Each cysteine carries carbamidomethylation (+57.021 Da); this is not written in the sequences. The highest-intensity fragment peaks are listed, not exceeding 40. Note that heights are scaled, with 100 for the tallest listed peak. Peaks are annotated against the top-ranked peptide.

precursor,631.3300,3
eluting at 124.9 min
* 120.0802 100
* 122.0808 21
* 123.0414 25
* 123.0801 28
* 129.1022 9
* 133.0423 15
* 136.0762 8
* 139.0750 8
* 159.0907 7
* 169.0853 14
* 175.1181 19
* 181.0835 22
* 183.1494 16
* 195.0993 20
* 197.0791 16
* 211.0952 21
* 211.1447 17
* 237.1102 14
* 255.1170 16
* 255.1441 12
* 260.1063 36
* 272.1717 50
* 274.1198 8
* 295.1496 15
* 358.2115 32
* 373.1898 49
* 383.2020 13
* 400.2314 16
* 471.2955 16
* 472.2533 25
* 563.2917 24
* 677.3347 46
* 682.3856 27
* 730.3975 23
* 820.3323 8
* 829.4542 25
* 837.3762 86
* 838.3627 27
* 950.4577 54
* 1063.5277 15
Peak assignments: [(175.1181, "y1 +R"), (272.1717, "y2 +P"), (400.2314, "y3 +Q"), (563.2917, "y4 +Y"), (677.3347, "y5 +N"), (837.3762, "y6 +C"), (950.4577, "y7 +L"), (1063.5277, "y8 +L"), (260.1063, "b2 +VC"), (373.1898, "b3 +L"), (472.2533, "b4 +V"), (682.3856, "b6 +PL"), (829.4542, "b7 +F"), (255.1441, "y2-NH3"), (383.2020, "y3-NH3"), (820.3323, "y6-NH3"), (183.1494, "int(PL-CO)"), (211.1447, "int(PL)"), (274.1198, "int(CL)"), (358.2115, "int(PLF)"), (471.2955, "int(PLFL)"), (120.0802, "Imm-F"), (133.0423, "Imm-C(cam)"), (136.0762, "Imm-Y")]
Proposed peptide: VCLVPLFLLCNYQPR [90%]
Calculated monoisotopic mass: 1890.9848 Da | Precursor mass error: -8.8 ppm | Intensity explained: 72% | Bond coverage: 12 of 14 | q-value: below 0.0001 | Protein: Equilibrative nucleoside transporter 3 (Slc29a3, Q80WK7) | Residues: 387-401 | Organism: Rattus norvegicus | Neutral mass: 1890.968 Da | Order taken from the database: V1-C2, P5-L6

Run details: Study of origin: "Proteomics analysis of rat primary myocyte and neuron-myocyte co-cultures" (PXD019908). Source organism: Rattus norvegicus. The study asks how sympathetic neurons affect cardiomyocyte network dynamics and conduction, using neonatal rat cardiomyocyte monocultures and sympathetic stellate neuron–cardiomyocyte co-cultures. Label-free proteomics compared co-cultures with myocyte monocultures. Only the co-culture runs are in this set. Proteolytic enzyme: trypsin. Recorded on Q Exactive.